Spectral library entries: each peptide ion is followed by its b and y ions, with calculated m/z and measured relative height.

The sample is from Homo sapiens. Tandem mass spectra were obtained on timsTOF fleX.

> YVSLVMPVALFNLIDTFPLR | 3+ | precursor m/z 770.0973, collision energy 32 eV
748.399 / 22 y6 | 861.483 / 22 y7 | 873.984 / 85 y15++ | 889.485 / 18 b8 | 923.518 / 83 y16++ |
960.522 / 73 b9 | 974.567 / 92 y8 | 980.060 / 78 y17++ | 1023.576 / 100 y18++ | 1073.606 / 73 b10 |
1088.610 / 55 y9 | 1235.678 / 65 y10

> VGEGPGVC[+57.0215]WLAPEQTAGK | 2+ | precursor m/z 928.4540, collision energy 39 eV
440.214 / 64 b5 | 914.494 / 36 y9 | 942.414 / 90 b9 | 1055.498 / 16 b10 | 1100.573 / 100 y10 |
1126.535 / 85 b11

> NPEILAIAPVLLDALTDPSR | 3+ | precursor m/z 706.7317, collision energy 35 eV
494.259 / 38 y9++ | 751.435 / 20 b7 | 822.472 / 22 b8 | 874.427 / 37 y8 | 919.525 / 32 b9 |
987.511 / 100 y9 | 1018.593 / 54 b10 | 1100.595 / 67 y10 | 1131.677 / 33 b11

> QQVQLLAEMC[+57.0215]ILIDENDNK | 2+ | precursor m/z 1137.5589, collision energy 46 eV
619.268 / 67 y5 | 847.379 / 100 y7 | 910.499 / 67 b8 | 960.463 / 56 y8 | 1041.540 / 62 b9 |
1073.547 / 98 y9

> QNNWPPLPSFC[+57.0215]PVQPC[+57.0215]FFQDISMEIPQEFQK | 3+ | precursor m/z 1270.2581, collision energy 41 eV
737.337 / 54 b6 | 889.478 / 27 y7 | 947.473 / 85 b8 | 1072.495 / 100 y17++ | 1136.524 / 58 y18++

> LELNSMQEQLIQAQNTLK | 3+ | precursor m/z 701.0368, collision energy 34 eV
816.392 / 77 b7 | 915.526 / 71 y8 | 929.988 / 100 y16++ | 945.435 / 21 b8 | 994.510 / 97 y17++ |
1028.610 / 74 y9 | 1073.493 / 36 b9 | 1156.668 / 47 y10

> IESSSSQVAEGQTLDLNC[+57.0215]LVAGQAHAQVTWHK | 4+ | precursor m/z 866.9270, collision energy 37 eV
818.389 / 74 b8 | 853.433 / 13 y15++ | 869.463 / 25 y7 | 889.426 / 26 b9 | 910.455 / 100 y16++ |
966.997 / 32 y17++ | 1006.522 / 46 y8 | 1018.469 / 28 b10 | 1024.510 / 49 y18++ | 1075.490 / 10 b11 |
1081.052 / 64 y19++ | 1131.576 / 29 y20++ | 1205.617 / 36 y10 | 1288.637 / 27 y23++

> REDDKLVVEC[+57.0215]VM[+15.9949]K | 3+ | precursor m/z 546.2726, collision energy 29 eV
757.384 / 35 b6 | 781.358 / 41 y6 | 856.452 / 10 b7 | 880.427 / 100 y7 | 955.521 / 20 b8 |
993.511 / 6 y8 | 1084.563 / 22 b9